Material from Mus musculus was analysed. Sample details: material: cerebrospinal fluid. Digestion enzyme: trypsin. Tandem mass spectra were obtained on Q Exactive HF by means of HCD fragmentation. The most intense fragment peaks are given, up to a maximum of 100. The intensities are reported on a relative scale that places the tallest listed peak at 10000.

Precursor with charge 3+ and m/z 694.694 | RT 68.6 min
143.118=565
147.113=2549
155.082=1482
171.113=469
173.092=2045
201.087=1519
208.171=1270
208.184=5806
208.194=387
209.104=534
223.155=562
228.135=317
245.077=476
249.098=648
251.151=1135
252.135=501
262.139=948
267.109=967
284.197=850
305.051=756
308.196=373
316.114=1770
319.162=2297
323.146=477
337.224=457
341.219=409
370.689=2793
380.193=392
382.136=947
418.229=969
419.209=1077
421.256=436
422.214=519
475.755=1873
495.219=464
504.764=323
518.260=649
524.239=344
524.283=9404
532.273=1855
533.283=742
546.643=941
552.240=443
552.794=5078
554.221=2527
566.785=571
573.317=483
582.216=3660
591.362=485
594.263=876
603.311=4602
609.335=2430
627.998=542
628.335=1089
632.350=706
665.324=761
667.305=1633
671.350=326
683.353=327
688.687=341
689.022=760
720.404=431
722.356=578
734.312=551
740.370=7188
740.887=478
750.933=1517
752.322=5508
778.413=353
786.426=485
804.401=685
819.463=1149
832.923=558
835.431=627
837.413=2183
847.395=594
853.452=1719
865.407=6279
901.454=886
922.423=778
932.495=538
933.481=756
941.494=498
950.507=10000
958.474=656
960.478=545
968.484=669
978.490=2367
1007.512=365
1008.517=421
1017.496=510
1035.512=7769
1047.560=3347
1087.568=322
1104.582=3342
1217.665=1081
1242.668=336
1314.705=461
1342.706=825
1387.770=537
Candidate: AEDEHLGILGPPIHANVGDK, probability 99%
Mods: none
Calculated monoisotopic mass: 2081.0542 Da
Explained intensity: 85%
Backbone bonds with an ion: 18 of 19
Protein match: Ceruloplasmin (Cp, Q61147)
Order not fixed by the main ion series: A1-E2
Annotated peaks:
mz,ion
143.118,internal LG-CO
147.113,y1
155.082,internal GP
171.113,internal LG
173.092,a2
201.087,b2
209.104,internal HA
223.155,internal HL-CO
245.077,internal ED
249.098,internal EH-H2O
251.151,internal HL
252.135,internal GPP
262.139,y2
267.109,internal EH
284.197,internal LGI
308.196,internal PPI
316.114,b3
319.162,y3
323.146,internal HAN
341.219,internal GILG
370.689,y7++
380.193,internal EHL
382.136,internal DEH
418.229,y4
421.256,internal HLGI
422.214,internal HANV
475.755,y9++
495.219,internal DEHL
518.260,b10++
524.283,y10++
532.273,y5
533.283,internal PIHAN
552.794,y11++
554.221,a5
566.785,b11++
582.216,b5
603.311,y6
609.335,y12++
627.998,y18+++
628.335,y18+++ M+1
632.350,internal PIHANV
688.687,precursor-H2O+++
689.022,precursor-NH3+++
722.356,y7-H2O
734.312,b7-H2O
740.370,y7
750.933,y15++
752.322,b7
819.463,y16++
832.923,b16++
837.413,a8
847.395,b8-H2O
853.452,y8
865.407,b8
932.495,y9-H2O
933.481,y9-NH3
941.494,y18++
950.507,y9
960.478,b9-H2O
968.484,b19++
978.490,b9
1007.512,a10
1008.517,a10 M+1
1017.496,b10-H2O
1035.512,b10
1047.560,y10
1104.582,y11
1217.665,y12
1314.705,a13
1342.706,b13
1387.770,y14